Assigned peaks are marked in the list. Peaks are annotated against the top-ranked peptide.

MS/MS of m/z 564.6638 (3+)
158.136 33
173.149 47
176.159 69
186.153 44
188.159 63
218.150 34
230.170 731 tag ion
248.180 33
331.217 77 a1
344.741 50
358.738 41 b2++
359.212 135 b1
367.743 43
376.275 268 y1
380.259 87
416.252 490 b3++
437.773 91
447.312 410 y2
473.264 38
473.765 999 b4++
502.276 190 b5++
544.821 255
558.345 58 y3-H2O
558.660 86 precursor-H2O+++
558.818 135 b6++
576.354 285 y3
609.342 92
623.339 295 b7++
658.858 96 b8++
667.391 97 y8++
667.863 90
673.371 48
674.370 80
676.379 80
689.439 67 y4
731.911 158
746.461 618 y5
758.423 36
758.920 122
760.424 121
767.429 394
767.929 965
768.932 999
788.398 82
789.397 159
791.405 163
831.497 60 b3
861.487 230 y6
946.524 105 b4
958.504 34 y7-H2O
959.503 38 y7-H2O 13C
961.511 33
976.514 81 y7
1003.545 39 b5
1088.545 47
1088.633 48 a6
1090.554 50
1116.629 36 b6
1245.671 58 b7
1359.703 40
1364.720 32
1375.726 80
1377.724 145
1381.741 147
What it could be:
* (tmt)-EK(tmt)DDGLEAK(tmt)	very high, 99%
PTMs: a TMT 6/10/11-plex tag on the N-terminus, a TMT 6/10/11-plex tag on K2 and a TMT 6/10/11-plex tag on K9 | Calculated mass: 1690.9710 Da | Precursor mass error: -0.8 ppm | Order not shown by the fragments: none

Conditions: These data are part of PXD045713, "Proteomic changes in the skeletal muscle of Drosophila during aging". The sample is from Drosophila melanogaster. The sample: run type: fraction series; strain: w1118; material: thorax (skeletal muscle), male; mixed conditions: age 1 week and 8 weeks; fraction: 1. Peptides were produced with trypsin as the protease. Fragmentation: HCD; instrument: Orbitrap Fusion.